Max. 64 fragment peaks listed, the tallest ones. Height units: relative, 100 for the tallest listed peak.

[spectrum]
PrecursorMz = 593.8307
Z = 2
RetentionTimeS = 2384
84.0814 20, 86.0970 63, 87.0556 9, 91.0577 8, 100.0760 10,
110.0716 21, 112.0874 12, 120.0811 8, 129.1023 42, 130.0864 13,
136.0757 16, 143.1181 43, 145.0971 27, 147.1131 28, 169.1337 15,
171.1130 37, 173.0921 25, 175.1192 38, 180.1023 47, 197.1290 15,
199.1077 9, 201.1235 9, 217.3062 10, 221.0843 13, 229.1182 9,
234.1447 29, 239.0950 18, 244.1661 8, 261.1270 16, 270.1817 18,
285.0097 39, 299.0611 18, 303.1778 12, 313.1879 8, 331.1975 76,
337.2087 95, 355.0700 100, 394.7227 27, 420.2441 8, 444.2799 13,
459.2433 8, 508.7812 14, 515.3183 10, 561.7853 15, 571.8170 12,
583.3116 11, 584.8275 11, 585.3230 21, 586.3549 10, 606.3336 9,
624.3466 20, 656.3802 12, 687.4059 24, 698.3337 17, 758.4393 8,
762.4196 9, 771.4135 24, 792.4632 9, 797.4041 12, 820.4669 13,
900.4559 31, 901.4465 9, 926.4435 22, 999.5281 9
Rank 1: GLVEDTLRQR 99%
Modified residues: none; Formula: C49H87N17O17; Calculated monoisotopic mass: 1185.6466 Da; Precursor mass error: +0.2 ppm; Share of listed intensity explained: 35%; Bonds covered: 6 of 9; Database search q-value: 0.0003; Protein's organism: Mus musculus; Observed mass: 1185.647 Da; Residues the ladder does not order: G1-L2, T6-R8
Explained peaks: 86.0970 (imm L/I) | 112.0874 (imm R-NH3) | 143.1181 (a2) | 171.1130 (b2) | 175.1192 (y1) | 270.1817 (b3) | 303.1778 (y2) | 337.2087 (y5++) | 394.7227 (y6++) | 459.2433 (y7++) | 508.7812 (y8++) | 584.8275 (p-H2O++) | 585.3230 (p-NH3++) | 656.3802 (y5-NH3) | 771.4135 (y6-NH3) | 900.4559 (y7-NH3) | 999.5281 (y8-NH3)
Further peaks fit a co-eluting peptide: ATPRPTPVNSATAALPSK (3+), giving 147.1131 (y1) | 173.0921 (b2) | 234.1447 (y2) | 331.1975 (y3) | 444.2799 (y4) | 515.3183 (y5) | 586.3549 (y6) | 624.3466 (b6) | 687.4059 (y7) | 758.4393 (y8) | 820.4669 (b8)

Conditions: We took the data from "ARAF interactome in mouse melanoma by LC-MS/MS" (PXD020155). This one is from Mus musculus. Sample details: strain: NRAS-mutated mouse melanoma cells; material: cultured melanoma cells; medium: HAM F-12 with 10% fetal bovine serum; extract: anti-ARAF immunoprecipitation, on-bead tryptic digest. Peptides were generated by digestion with trypsin. MS2 spectra: HCD, acquired on Q Exactive HF-X.